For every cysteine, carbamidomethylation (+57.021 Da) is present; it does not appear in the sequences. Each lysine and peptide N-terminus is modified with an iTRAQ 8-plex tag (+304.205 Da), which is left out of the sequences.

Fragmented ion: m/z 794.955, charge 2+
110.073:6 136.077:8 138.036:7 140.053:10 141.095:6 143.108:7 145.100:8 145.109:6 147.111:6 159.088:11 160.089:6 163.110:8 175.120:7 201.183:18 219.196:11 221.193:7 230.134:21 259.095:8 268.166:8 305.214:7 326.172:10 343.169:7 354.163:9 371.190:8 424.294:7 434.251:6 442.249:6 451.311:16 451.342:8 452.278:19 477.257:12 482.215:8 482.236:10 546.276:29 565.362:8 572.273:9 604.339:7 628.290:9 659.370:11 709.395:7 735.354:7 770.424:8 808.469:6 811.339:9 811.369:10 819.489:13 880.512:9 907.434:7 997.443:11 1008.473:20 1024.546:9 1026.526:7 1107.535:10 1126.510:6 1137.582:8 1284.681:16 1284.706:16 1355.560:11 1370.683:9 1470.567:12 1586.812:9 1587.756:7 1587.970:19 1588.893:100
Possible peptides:
1. FISEVEEK (prob. 90%)
Calculated mass: 1587.8969 Da
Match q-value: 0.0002
Measured neutral mass: 1587.895 Da
Residues the ladder does not order: S3-E4
Fragment assignments:
110.073 6 unknown
136.077 8 unknown
138.036 7 unknown
140.053 10 unknown
141.095 6 unknown
143.108 7 unknown
145.100 8 unknown
145.109 6 unknown
147.111 6 unknown
159.088 11 unknown
160.089 6 unknown
163.110 8 unknown
175.120 7 unknown
201.183 18 unknown
219.196 11 unknown
221.193 7 unknown
230.134 21 unknown
259.095 8 unknown
268.166 8 unknown
305.214 7 unknown
326.172 10 unknown
343.169 7 unknown
354.163 9 unknown
371.190 8 unknown
424.294 7 a1
434.251 6 unknown
442.249 6 unknown
451.311 16 y1
451.342 8 unknown
452.278 19 b1
477.257 12 unknown
482.215 8 unknown
482.236 10 unknown
546.276 29 unknown
565.362 8 b2
572.273 9 unknown
604.339 7 unknown
628.290 9 unknown
659.370 11 unknown
709.395 7 y3
735.354 7 unknown
770.424 8 unknown
808.469 6 y4
811.339 9 unknown
811.369 10 unknown
819.489 13 unknown
880.512 9 b5
907.434 7 unknown
997.443 11 unknown
1008.473 20 unknown
1024.546 9 y6
1026.526 7 unknown
1107.535 10 unknown
1126.510 6 unknown
1137.582 8 unknown
1284.681 16 unknown
1284.706 16 unknown
1355.560 11 unknown
1370.683 9 unknown
1470.567 12 unknown
1586.812 9 unknown
1587.756 7 unknown
1587.970 19 unknown
1588.893 100 parent

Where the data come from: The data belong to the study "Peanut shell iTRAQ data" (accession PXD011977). The specimen is from Arachis hypogaea. Peptides were produced with trypsin as the protease. The mass spectrometer used for acquisition was TripleTOF 5600.